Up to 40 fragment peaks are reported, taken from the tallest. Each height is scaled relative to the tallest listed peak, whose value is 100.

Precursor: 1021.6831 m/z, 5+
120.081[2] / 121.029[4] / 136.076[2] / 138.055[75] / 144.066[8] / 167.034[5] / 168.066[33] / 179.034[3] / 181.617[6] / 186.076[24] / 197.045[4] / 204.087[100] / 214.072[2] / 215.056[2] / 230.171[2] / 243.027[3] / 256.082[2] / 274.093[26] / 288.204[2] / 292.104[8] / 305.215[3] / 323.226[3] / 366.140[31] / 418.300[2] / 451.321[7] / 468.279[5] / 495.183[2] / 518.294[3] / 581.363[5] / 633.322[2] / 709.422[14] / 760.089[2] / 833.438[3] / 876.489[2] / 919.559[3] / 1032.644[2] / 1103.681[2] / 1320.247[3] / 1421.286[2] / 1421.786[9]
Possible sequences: no peptide assigned
Observed mass: 5103.379 Da

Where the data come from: The sample was taken from Mus musculus. The study tests whether chronic continuous hypoxia (11% oxygen) prevents neurodegeneration in a mouse Parkinson's disease model made by intrastriatal injection of alpha-synuclein preformed fibrils, with alpha-synuclein monomer as the control. Substantia nigra proteomes and phosphoproteomes from four groups (monomer or fibril injection, each under normoxia or hypoxia) were quantified by TMTpro multiplexing. Conditions of this sample: strain: C57BL/6J; material: substantia nigra; extract: phosphopeptide enrichment (Fe-NTA); method: TMTpro multiplex, Orbitrap LC-MS/MS; mixed conditions: alpha-synuclein monomer or preformed fibril injection, normoxia (21% oxygen) or hypoxia (11% oxygen). Digested with trypsin. The data were collected using HCD fragmentation.